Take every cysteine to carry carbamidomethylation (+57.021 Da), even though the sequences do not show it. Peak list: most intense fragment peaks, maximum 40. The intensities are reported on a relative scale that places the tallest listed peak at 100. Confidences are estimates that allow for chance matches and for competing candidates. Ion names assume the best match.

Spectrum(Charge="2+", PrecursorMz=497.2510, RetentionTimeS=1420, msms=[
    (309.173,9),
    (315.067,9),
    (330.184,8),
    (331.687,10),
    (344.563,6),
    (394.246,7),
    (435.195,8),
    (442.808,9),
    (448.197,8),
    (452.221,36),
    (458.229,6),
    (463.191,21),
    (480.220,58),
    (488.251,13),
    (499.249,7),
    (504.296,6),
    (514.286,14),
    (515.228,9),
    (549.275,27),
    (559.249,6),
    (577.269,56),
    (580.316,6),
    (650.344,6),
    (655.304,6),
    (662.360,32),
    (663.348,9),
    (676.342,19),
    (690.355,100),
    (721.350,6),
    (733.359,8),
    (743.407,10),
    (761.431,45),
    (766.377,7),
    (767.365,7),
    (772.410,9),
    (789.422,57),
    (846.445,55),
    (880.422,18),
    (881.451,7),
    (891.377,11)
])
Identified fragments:
| m/z | ion |
|---|---|
| 514.286 | y5 |
| 766.377 | y7 +DH |
| 880.422 | y8 +N |
| 480.220 | b4 |
| 577.269 | b5 +P |
| 690.355 | b6 +L |
| 789.422 | b7 +V |
| 846.445 | b8 +G |
| 463.191 | b4-NH3 |
| 452.221 | a4 |
| 549.275 | a5 |
| 662.360 | a6 |
| 761.431 | a7 |
| 488.251 | parent-H2O++ |
Ranking: {"LNDHPLVGE": "99%"}
Chemical formula: C43H68N12O15
Theoretical neutral mass: 992.4927 Da
Precursor mass error: -5.3 ppm
Intensity explained: 72%
Cleavages seen: 7 of 8
Protein: Acetyl ornithine aminotransferase (CCNA_03233, A0A0H3CBV1)
Species: Caulobacter vibrioides
Precursor neutral mass: 992.487 Da
Residues whose order the peaks leave open: D3-H4

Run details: Organism(s): Caulobacter vibrioides NA1000. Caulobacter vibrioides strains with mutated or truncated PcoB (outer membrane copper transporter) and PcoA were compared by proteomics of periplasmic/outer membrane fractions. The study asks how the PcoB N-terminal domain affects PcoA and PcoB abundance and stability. Sample details: strain: NA1000; medium: PYE. The protease used was trypsin. What were the spectra measured on? timsTOF Pro.